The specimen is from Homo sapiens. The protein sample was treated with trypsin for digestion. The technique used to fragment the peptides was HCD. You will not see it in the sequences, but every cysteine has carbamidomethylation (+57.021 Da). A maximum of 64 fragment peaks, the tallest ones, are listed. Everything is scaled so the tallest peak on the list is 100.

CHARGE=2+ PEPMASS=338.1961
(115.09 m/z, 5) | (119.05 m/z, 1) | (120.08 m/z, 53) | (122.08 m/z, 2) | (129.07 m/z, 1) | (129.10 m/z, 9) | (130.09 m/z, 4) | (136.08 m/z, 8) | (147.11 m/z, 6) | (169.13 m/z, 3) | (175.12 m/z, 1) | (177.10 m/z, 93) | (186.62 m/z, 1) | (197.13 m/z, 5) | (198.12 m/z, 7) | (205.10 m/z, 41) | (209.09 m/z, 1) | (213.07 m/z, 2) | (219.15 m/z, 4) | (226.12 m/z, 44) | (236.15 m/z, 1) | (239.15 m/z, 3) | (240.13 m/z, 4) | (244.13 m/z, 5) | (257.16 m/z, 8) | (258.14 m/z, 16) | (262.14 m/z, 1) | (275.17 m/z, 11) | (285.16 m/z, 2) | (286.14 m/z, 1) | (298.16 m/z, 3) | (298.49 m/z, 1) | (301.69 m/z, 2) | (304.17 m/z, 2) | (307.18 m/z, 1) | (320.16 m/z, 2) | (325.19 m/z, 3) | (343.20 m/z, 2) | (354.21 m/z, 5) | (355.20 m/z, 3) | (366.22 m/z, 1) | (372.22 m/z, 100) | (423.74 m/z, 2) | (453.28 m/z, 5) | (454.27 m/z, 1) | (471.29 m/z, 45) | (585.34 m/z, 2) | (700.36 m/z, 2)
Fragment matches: 147.11 = y1 +K; 275.17 = y2 +Q; 372.22 = y3 +P; 471.29 = y4 +V; 236.15 = y4^2; 205.10 = b2 +GF; 304.17 = b3 +V; 129.10 = y1-H2O; 130.09 = y1-NH3; 257.16 = y2-H2O; 258.14 = y2-NH3; 354.21 = y3-H2O; 355.20 = y3-NH3; 453.28 = y4-H2O; 177.10 = a2; 169.13 = int. VP-CO; 197.13 = int. VP; 198.12 = int. PQ-CO; 226.12 = int. PQ; 325.19 = int. VPQ; 120.08 = imm(F)
Putative peptide: GFVPQK (confidence 0.95)
Calculated mass: 674.3752 Da; Error: +3.7 ppm; Share of listed intensity explained: 88%; Precursor neutral mass: 674.378 Da; Order taken from the database: G1-F2